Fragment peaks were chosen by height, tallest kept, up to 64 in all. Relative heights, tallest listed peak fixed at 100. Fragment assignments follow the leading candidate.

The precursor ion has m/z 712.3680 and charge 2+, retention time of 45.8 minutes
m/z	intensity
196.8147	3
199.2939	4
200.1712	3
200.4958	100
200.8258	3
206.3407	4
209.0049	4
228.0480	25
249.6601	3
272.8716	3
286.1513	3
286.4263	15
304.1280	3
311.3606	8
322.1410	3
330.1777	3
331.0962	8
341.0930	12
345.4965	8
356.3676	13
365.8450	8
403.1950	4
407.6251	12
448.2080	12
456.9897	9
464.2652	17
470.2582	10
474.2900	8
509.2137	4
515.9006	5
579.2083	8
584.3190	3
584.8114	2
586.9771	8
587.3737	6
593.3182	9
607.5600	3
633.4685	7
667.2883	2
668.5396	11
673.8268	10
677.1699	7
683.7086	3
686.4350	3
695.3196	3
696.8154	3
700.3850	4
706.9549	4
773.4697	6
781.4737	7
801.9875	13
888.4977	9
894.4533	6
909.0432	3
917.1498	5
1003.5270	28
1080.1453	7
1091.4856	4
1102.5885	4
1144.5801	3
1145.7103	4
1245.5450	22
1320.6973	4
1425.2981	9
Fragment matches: 304.13 is b3-18, 322.14 is b3, 403.20 is b4-18, 474.29 is y4, 587.37 is y5, 593.32 is y11-18^2+, 686.44 is y6, 773.47 is y7, 888.50 is y8, 1003.53 is y9, 1102.59 is y10
Best hit: YGTVDDSVIDIVK, 0.90
Modified residues: none; Theoretical neutral mass: 1422.7242 Da; Matched intensity: 15%; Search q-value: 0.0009; From protein: Uncharacterized protein (101742613, A0A8R2AQY0); Residues: 141-153; Measured neutral mass: 1422.721 Da; Residues whose order the peaks leave open: Y1-T3, D10-K13

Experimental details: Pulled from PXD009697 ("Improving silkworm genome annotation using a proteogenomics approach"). Taxonomy: Bombyx mori. Proteolysis was carried out with trypsin. Spectra from LTQ Orbitrap.